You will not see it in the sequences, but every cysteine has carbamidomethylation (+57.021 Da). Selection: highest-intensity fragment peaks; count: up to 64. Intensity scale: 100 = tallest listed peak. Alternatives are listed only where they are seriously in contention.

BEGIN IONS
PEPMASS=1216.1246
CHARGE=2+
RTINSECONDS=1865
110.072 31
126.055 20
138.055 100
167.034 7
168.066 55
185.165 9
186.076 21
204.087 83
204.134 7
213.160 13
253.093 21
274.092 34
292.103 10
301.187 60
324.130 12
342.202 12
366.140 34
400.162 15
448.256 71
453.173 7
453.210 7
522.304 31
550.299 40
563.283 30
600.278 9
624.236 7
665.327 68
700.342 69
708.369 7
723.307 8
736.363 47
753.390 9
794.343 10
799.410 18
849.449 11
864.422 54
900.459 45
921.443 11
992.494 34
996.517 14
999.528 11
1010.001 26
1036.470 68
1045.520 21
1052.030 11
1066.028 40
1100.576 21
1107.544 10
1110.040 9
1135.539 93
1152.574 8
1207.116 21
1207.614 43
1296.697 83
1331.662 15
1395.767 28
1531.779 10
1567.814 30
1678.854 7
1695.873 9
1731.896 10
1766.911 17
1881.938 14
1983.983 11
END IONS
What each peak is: 204.134 y2, 301.187 y3, 448.256 y4, 563.283 y5, 700.342 y6, 799.410 y7, 900.459 y8, 999.528 y9, 1100.576 y10, 1296.697 y12, 1395.767 y13, 1567.814 y15, 1695.873 y16, 1766.911 y17, 1881.938 y18, 1010.001 y19(2+), 1045.520 y20(2+), 1110.040 y21(2+), 213.160 b2, 342.202 b3, 550.299 b5, 665.327 b6, 736.363 b7, 864.422 b8, 921.443 b9, 1036.470 b10, 1135.539 b11, 1331.662 b13, 1531.779 b15, 1731.896 b17, 1983.983 b19, 992.494 b19(2+), 1066.028 b20(2+), 1678.854 y16-NH3, 185.165 a2, 522.304 a5, 708.369 a7, 1107.544 a11, 1207.116 parent-H2O(2+), 1207.614 parent-NH3(2+), 253.093 int HD, 324.130 int AHD, 400.162 int HDF, 453.173 int EAHD, 453.210 int TVHD, 110.072 Imm-H
Match: VLEAHDAQGDVPVTVTVHDFPGK
How sure: 0.99
Mods: none | Share of listed intensity explained: 74% | Bonds covered: 19 of 22 | From protein: Complement C3 (C3, P01024) | Location: 43-65 | Species: Homo sapiens | Order not shown by the fragments: V1-L2, P12-V13, G22-K23

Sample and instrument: This sample is of Homo sapiens origin. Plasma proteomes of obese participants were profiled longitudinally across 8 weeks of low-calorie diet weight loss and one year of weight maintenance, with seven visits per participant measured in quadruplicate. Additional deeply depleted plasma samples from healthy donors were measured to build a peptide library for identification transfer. Sample details: material: blood plasma. For these spectra the fragmentation method was HCD.